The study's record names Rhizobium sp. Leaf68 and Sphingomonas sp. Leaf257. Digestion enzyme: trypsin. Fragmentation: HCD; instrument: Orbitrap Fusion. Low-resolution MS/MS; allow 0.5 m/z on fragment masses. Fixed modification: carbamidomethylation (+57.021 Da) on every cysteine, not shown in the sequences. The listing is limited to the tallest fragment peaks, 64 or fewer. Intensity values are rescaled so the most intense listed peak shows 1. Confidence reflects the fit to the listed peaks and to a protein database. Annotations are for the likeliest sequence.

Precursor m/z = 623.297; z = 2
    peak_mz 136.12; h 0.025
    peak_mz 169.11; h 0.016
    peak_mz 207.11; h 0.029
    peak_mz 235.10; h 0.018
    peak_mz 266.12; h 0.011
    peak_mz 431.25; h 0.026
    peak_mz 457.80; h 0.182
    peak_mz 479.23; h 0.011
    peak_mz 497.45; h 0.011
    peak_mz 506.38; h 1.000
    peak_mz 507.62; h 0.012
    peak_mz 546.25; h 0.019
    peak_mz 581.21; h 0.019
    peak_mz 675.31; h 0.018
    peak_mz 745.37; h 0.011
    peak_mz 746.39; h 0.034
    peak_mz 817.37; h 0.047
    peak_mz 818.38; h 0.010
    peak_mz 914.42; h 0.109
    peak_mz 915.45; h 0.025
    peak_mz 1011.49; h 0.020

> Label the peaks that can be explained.
431.25 is y4; 546.25 is y5 +D; 746.39 is y7 +AE; 817.37 is y8 +A; 914.42 is y9 +P; 457.80 is y9^2; 1011.49 is y10 +P; 506.38 is y10^2; 235.10 is b2 +YA; 207.11 is a2; 818.38 is y8 isotope

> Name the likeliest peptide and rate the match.
YAPPAAEDQAGR (prob. 99%)

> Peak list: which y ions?
y4, y5, y7, y8, y9 and y10.

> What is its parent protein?
Dihydropyrimidine dehydrogenase (NS258_12175, A0A147J6W3, Sphingomonas sanguinis), residues 36 to 47; number of other genes with the same peptide: 4.

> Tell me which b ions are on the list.
b2.